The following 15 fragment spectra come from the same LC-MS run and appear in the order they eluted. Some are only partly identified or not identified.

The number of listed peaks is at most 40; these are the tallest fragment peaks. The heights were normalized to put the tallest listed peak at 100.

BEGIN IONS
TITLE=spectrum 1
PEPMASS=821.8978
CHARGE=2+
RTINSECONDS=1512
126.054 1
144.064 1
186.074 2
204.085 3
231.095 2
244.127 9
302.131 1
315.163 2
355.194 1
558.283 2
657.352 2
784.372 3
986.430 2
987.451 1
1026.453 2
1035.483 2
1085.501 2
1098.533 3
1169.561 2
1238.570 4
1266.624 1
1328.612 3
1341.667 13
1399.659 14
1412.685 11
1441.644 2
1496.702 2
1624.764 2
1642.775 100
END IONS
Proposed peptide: TEAPEKQSDVKDAPAG, high
Elemental formula: C68H111N19O28; Stretches of unproven order: T1-E2, P4-K6, S8-D9, K11-D12, A15-G16
Fragment annotation: 231.10 b2; 244.13 y3; 302.13 b3; 315.16 y4; 355.19 int(PEK); 558.28 y6; 657.35 y7; 784.37 b7; 986.43 b9; 987.45 y10; 1085.50 b10; 1098.53 y11-NH3; 1328.61 b12; 1341.67 y13; 1399.66 b13; 1412.69 y14; 1496.70 b14; 1642.78 prec

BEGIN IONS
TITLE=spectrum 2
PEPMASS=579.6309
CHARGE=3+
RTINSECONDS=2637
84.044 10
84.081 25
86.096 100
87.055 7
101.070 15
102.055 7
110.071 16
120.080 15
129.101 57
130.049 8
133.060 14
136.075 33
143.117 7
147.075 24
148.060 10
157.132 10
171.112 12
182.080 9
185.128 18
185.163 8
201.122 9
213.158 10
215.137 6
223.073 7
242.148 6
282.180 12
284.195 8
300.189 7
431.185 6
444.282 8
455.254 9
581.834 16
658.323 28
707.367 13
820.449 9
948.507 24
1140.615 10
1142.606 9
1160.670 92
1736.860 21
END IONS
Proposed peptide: WRNIHLQMPSGRGGQ, fairly high
Elemental formula: C74H117N27O20S; Stretches of unproven order: W1-H5, P9-G14
Fragment annotation: 84.04 imm Q-NH3; 86.10 imm L/I; 87.06 imm N; 101.07 imm Q; 110.07 imm H; 130.05 y1-NH3; 147.08 y1; 658.32 y7; 707.37 b5; 820.45 b6; 948.51 b7; 1736.86 prec

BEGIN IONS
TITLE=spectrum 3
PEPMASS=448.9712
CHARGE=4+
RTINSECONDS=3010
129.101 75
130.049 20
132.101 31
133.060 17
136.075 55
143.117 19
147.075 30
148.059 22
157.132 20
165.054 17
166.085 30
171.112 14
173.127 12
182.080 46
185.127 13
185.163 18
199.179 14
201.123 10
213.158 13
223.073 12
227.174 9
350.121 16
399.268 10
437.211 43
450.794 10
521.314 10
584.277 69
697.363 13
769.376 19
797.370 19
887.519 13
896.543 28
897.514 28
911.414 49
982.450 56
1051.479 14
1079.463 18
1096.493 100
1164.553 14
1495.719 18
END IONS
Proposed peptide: GGGRAFNHNANLFRFD, fairly high
Elemental formula: C79H113N27O22; Stretches of unproven order: G1-H8, R14-D16
Fragment annotation: 437.21 y3; 584.28 y4; 697.36 y5; 769.38 a8; 797.37 b8; 911.41 b9; 982.45 b10; 1079.46 b11-NH3; 1096.49 b11; 1495.72 b14-NH3

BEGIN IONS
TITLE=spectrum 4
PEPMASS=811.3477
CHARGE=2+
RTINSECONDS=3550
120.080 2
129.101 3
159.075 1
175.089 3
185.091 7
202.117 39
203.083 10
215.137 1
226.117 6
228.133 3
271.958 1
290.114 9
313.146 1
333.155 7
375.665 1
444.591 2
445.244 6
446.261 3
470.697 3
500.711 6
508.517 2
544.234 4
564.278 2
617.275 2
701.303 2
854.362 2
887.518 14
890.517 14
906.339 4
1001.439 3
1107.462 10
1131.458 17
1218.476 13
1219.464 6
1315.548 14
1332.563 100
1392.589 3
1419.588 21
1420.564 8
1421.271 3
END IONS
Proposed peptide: MASPQGGDNFHFMPS-(amid), fairly high
Elemental formula: C70H100N20O21S2; Stretches of unproven order: M1-A2, P4-Q5, G6-F10, H11-F12, P14-S15
Fragment annotation: 120.08 imm F; 159.08 int(AS); 175.09 a2; 185.09 int(SP); 202.12 y2; 203.08 b2; 226.12 int(PQ); 290.11 b3; 313.15 int(SPQ); 333.16 y3; 617.28 y5; 701.30 y13-H2O++; 1107.46 y10; 1218.48 y11-NH3; 1315.55 y12-NH3; 1332.56 y12; 1419.59 y13; 1420.56 b13

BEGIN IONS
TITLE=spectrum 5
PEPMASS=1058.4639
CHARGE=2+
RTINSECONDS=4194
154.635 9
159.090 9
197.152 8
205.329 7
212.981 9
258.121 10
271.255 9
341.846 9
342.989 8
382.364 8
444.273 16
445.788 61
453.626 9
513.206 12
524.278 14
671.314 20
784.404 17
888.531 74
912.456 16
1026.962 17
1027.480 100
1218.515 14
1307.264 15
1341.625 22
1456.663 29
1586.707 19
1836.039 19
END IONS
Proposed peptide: WADGTEDSNIDQLM(ox)SRVY, fairly high
Elemental formula: C89H134N24O34S; Stretches of unproven order: W1-A2, D3-E6, S8-I10, S15-Y18
Fragment annotation: 159.09 imm W; 258.12 b2; 513.21 b5-H2O; 524.28 y4; 671.31 y5; 784.40 y6; 912.46 y7; 1027.48 y8; 1341.63 y11; 1456.66 y12

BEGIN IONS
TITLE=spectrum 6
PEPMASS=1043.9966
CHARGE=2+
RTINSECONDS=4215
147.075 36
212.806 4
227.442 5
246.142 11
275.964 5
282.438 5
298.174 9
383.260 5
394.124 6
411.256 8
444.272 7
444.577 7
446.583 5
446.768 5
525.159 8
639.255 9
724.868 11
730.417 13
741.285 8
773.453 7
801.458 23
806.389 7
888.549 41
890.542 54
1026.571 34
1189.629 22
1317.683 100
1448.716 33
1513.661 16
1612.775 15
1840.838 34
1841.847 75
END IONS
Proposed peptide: SPLLYRAPQYQMYDDVQ, high
Elemental formula: C94H139N23O29S; Stretches of unproven order: S1-L3, P8-Q9
Fragment annotation: 147.08 y1; 246.14 y2; 298.17 b3; 383.26 a4; 394.12 int(YDD); 411.26 b4; 525.16 int(MYDD); 639.26 y5; 724.87 b12++; 730.42 b6; 801.46 b7; 806.39 b13++; 1026.57 b9; 1189.63 b10; 1317.68 b11; 1448.72 b12; 1513.66 y12; 1841.85 b15

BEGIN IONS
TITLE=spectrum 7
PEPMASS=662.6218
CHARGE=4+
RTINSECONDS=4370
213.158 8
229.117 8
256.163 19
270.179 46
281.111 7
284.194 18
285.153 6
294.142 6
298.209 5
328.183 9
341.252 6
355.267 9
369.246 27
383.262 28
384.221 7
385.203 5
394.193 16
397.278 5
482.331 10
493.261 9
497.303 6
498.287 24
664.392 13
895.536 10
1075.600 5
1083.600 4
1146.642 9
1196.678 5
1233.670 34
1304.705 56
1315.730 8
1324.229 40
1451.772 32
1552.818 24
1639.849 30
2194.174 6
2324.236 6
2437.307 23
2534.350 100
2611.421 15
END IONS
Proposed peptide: LPLEKKADISTFASAINNAGRLRY-(amid), fairly high
Elemental formula: C118H195N35O34; Stretches of unproven order: E4-I9, I16-Y24
Fragment annotation: 229.12 int(DI); 1075.60 y9; 1146.64 y10; 1196.68 b11; 1233.67 y11; 1304.71 y12; 1324.23 prec++; 1451.77 y13; 1552.82 y14; 1639.85 y15; 2324.24 y21; 2437.31 y22; 2534.35 y23

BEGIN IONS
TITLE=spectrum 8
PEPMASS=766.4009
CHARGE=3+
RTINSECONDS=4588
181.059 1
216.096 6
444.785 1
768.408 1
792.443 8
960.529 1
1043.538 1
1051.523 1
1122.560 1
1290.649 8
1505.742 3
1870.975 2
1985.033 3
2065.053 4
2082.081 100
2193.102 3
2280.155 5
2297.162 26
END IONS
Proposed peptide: SQPNFLRFGKASGDPNFLRF-(amid), fairly high
Elemental formula: C106H157N31O27; Stretches of unproven order: S1-Q2, F5-K10, S12-D14, P15-F20
Fragment annotation: 216.10 b2; 792.44 y6; 1051.52 y9; 1122.56 y10; 1290.65 y12-NH3; 1505.74 b14; 1870.98 y16; 1985.03 y17; 2065.05 y18-NH3; 2082.08 y18; 2193.10 y19-NH3; 2297.16 prec

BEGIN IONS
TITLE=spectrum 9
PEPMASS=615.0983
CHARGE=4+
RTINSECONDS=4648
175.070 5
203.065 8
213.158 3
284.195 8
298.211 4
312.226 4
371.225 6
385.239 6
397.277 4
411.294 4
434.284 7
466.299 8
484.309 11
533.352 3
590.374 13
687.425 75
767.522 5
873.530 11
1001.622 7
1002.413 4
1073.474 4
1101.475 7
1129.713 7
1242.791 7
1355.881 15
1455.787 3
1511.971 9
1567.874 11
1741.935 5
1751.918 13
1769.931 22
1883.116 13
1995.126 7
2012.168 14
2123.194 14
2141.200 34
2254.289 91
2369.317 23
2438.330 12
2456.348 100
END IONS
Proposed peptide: SDLEEHYAGVLLKKSVPGVLRF, low
Fragment annotation: 175.07 a2; 203.07 b2; 1002.41 b9; 1101.48 b10; 1751.92 b16-H2O; 1769.93 b16; 1995.13 y18-H2O

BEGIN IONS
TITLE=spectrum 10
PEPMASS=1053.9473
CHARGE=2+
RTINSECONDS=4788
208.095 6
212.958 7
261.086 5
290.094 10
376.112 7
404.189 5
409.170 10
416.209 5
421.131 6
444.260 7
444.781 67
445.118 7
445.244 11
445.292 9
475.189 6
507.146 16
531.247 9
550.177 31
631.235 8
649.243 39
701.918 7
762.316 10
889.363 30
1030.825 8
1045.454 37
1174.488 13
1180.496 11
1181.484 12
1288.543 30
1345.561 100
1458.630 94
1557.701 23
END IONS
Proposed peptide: SSDMEVIGNEGVDGDAHDLF, high
Elemental formula: C87H131N23O36S; Stretches of unproven order: S1-D3, G11-V12, D13-A16, H17-F20
Fragment annotation: 261.09 int(ME); 290.09 b3; 376.11 int(DME); 421.13 b4; 531.25 y4; 550.18 b5; 631.24 b6-H2O; 649.24 b6; 762.32 b7; 889.36 y8; 1045.45 y10; 1174.49 y11; 1288.54 y12; 1345.56 y13; 1458.63 y14; 1557.70 y15

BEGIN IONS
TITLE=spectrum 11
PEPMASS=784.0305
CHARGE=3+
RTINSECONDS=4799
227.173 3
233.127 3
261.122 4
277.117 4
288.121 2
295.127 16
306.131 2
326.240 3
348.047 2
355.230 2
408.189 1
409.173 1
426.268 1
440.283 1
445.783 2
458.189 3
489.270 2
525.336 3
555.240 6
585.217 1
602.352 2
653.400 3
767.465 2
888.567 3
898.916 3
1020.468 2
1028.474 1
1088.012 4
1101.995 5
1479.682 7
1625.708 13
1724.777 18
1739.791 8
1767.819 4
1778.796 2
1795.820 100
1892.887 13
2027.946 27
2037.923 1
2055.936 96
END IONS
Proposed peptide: STQPQHNWMFRPDVAPYFE, fairly high
Elemental formula: C108H148N28O30S; Stretches of unproven order: S1-D13
Fragment annotation: 233.13 int(PY-CO); 261.12 int(PY); 277.12 y2-H2O; 295.13 y2; 408.19 int(PYF); 458.19 y3; 555.24 y4; 1028.47 b17++; 1102.00 b18++; 1625.71 b13; 1724.78 b14; 1767.82 a15; 1778.80 b15-NH3; 1795.82 b15; 1892.89 b16; 2027.95 a17; 2037.92 b17-H2O; 2055.94 b17

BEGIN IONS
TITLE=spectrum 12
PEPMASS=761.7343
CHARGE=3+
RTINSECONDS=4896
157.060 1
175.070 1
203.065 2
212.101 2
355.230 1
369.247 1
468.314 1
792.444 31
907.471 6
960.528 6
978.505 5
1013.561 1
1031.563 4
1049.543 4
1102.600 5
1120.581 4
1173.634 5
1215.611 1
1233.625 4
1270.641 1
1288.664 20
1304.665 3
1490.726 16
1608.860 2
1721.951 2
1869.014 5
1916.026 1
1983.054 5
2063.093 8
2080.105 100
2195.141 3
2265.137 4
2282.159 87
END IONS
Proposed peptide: SDPNFLRFGKAAADPNFLRF, low
Fragment annotation: 175.07 a2; 203.07 b2; 1215.61 b11-H2O; 1233.63 b11; 1288.66 y12-H2O; 1304.67 b12; 1490.73 b14; 2063.09 y18-H2O

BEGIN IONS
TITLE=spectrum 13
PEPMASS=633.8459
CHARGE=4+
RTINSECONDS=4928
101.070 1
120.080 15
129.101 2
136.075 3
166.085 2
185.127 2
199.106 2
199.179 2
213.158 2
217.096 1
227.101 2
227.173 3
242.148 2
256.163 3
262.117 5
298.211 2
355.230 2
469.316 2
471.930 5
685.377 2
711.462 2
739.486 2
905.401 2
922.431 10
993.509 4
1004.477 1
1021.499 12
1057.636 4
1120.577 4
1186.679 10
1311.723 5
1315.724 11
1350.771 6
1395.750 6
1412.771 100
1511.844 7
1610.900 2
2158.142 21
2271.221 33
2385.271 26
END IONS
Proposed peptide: FNIFRDEVVPEEQLLAVRRTT, fairly high
Elemental formula: C113H182N32O34; Stretches of unproven order: F4-E7, Q13-T21
Fragment annotation: 101.07 imm Q; 120.08 imm F; 185.13 int(LA); 199.11 int(PE-CO); 199.18 int(LL-CO); 227.10 int(PE); 227.17 int(LL); 242.15 int(QL); 262.12 b2; 298.21 int(LLA); 355.23 int(QLL); 905.40 b7-NH3; 922.43 b7; 993.51 a8; 1004.48 b8-NH3; 1021.50 b8; 1057.64 y9; 1120.58 b9; 1186.68 y10; 1315.72 y11; 1395.75 y12-NH3; 1412.77 y12; 1511.84 y13; 1610.90 y14; 2158.14 y18; 2271.22 y19; 2385.27 y20

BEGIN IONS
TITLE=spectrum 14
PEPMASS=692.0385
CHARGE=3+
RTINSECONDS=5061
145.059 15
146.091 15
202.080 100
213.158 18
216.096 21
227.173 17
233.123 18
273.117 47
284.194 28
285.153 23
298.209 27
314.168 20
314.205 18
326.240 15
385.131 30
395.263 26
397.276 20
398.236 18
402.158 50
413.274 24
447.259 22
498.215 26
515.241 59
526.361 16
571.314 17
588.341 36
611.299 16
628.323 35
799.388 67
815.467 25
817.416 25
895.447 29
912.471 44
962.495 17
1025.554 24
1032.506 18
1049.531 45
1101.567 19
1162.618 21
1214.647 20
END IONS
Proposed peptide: SNAELINGLLSM(ox)NLNKLSGA-(amid), high
Elemental formula: C87H152N26O30S; Stretches of unproven order: S1-N2, N7-G8, N13-L14, N15-L17, G19-A20
Fragment annotation: 145.06 int(SG); 146.09 y2; 202.08 b2; 227.17 int(LI); 233.12 y3; 273.12 b3; 284.19 int(GLL); 285.15 int(ING); 314.17 int(AEL); 314.21 int(LLS); 385.13 b4-NH3; 398.24 int(LING); 402.16 b4; 498.22 b5-NH3; 515.24 b5; 571.31 y6-NH3; 588.34 y6; 611.30 b6-NH3; 628.32 b6; 799.39 b8; 815.47 y8; 895.45 b9-NH3; 912.47 b9; 962.50 y9; 1025.55 b10; 1032.51 y10-NH3; 1049.53 y10; 1162.62 y11

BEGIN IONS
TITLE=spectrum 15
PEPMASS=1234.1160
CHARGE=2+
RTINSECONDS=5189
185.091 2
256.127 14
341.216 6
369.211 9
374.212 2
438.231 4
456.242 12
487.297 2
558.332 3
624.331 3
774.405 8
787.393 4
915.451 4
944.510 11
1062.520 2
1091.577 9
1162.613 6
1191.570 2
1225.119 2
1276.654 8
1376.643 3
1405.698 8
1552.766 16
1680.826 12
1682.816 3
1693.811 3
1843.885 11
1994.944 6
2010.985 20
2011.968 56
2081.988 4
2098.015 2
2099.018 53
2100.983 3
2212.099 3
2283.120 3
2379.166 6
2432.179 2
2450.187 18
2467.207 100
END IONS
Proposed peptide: SPAISPAYQFENAFGLSEALERA-(amid), high
Elemental formula: C111H167N29O35; Stretches of unproven order: S1-P2, P6-A7, G15-L16, S17-E18, E21-R22
Fragment annotation: 185.09 b2; 256.13 b3; 341.22 a4; 369.21 b4; 374.21 y3; 438.23 b5-H2O; 456.24 b5; 487.30 y4; 558.33 y5; 624.33 b7; 774.41 y7; 787.39 b8; 915.45 b9; 944.51 y9; 1062.52 b10; 1091.58 y10; 1162.61 y11; 1191.57 b11; 1276.65 y12; 1376.64 b13; 1405.70 y13; 1552.77 y14; 1680.83 y15; 1693.81 b16; 1843.89 y16; 1994.94 y18-NH3; 2011.97 y18; 2081.99 y19-NH3; 2099.02 y19; 2212.10 y20; 2283.12 y21; 2379.17 b22; 2467.21 prec

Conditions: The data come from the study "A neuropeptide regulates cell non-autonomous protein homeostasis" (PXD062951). In terms of species, the sample is from Caenorhabditis elegans. Recorded for this sample: material: whole worms (adult hermaphrodites); time: day 2 of adulthood; medium: liquid culture with E. coli OP50; extract: methanol/water/acetic acid peptide extract, delipidated, size-excluded, C18 desalted. Proteolytic digestion was not part of the sample preparation. The mass spectrometer used for acquisition was Q Exactive.